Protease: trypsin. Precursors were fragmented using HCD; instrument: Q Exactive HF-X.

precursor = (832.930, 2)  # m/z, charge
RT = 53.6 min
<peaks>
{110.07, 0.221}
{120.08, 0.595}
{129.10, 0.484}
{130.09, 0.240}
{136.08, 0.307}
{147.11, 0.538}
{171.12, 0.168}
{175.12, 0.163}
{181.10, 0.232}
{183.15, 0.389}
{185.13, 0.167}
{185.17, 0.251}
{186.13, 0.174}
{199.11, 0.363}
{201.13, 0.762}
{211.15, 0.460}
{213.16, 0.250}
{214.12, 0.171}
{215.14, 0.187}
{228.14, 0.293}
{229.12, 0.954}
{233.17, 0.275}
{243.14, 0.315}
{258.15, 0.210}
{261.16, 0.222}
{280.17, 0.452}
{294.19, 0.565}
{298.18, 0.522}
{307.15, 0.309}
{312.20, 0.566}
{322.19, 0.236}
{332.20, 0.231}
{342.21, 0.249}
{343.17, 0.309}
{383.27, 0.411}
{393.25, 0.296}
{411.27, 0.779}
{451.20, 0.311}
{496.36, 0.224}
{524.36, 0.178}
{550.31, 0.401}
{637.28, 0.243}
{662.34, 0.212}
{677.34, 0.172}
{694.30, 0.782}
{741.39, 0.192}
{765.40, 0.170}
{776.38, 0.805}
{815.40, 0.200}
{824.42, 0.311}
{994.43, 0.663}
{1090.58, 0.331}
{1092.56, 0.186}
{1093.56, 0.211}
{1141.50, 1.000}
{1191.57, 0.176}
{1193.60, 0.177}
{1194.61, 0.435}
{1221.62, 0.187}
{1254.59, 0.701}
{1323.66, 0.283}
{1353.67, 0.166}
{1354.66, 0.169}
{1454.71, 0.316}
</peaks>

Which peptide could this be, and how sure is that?
LPTVLFYHGWGSC[+57.0215]K
Match confidence: 99%

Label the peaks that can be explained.
110.07 imm. H; 120.08 imm. F; 129.10 y1-H2O; 130.09 y1-NH3; 136.08 imm. Y; 147.11 y1; 171.12 int(PT-CO); 181.10 int(PT-H2O); 183.15 a2; 185.17 int(VL-CO); 199.11 int(PT); 201.13 int(TV); 211.15 b2; 213.16 int(VL); 233.17 int(LF-CO); 261.16 int(LF); 280.17 int(PTV-H2O); 294.19 b3-H2O; 298.18 int(PTV); 307.15 y2; 312.20 b3; 383.27 a4; 393.25 b4-H2O; 411.27 b4; 451.20 y4; 496.36 a5; 524.36 b5; 637.28 y5; 677.34 y11++; 694.30 y6; 776.38 y13++; 824.42 parent-NH3++; 994.43 y8; 1141.50 y9; 1254.59 y10; 1353.67 y11; 1454.71 y12
Probably mixed in: DLLETTDTLSLEEGK, charge 2, m/z 832.43; its peaks: 229.12 b2; 342.21 b3; 662.34 y6; 1092.56 y10; 1193.60 y11